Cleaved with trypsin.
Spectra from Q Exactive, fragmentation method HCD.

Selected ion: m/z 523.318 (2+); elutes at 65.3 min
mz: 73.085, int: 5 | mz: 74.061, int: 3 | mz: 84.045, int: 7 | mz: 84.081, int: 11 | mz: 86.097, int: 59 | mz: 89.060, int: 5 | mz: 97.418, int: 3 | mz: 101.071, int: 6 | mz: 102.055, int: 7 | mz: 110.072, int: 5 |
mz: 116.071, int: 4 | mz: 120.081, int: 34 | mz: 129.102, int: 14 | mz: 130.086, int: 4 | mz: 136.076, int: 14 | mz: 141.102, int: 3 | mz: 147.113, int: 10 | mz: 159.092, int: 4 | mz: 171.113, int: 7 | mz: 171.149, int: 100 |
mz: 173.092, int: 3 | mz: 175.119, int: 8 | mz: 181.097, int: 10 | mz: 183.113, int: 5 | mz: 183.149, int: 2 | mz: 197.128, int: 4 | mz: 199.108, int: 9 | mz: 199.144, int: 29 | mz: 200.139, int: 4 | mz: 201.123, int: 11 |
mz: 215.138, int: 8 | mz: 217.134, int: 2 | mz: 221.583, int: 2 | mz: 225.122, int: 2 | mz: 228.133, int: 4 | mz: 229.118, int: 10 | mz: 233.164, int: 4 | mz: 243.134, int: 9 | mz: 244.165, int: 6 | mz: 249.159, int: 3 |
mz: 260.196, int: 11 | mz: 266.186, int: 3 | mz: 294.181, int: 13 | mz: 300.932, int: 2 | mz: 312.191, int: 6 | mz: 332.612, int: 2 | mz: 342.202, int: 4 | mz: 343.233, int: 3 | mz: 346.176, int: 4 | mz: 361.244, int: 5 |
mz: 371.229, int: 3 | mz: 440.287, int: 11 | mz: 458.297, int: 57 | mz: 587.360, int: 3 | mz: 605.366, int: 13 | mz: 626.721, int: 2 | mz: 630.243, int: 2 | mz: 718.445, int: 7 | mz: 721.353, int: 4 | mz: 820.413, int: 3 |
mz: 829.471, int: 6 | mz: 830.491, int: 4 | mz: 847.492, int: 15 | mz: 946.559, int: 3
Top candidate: VVELFPTLK - confident
Monoisotopic mass: 1044.6219 Da
Backbone bonds with an ion: 8 of 8
Marked peaks: 171.149 (a2+), 86.097 (L/I immonium), 458.297 (y4+), 120.081 (F immonium), 199.144 (b2+), 847.492 (y7+), 129.102 (y1-H2O+), 605.366 (y5+), 294.181 (y5-H2O++), 201.123 (internal VE-CO), 260.196 (y2+), 440.287 (y4-H2O+), 84.081 (K-NH3 immonium), 229.118 (internal VE), 181.097 (internal PT-H2O), 147.113 (y1+), 199.108 (internal PT), 243.134 (internal EL), 215.138 (internal TL), 84.045 (E-H2O immonium), 171.113 (internal PT-CO), 718.445 (y6+), 102.055 (E immonium), 312.191 (internal PTL), 361.244 (y3+), 197.128 (internal TL-H2O), 342.202 (internal VEL), 346.176 (internal FPT), 130.086 (y1-NH3+), 343.233 (y3-H2O+), 587.360 (y5-H2O+), 74.061 (T immonium), 946.559 (y8+), 225.122 (internal EL-H2O)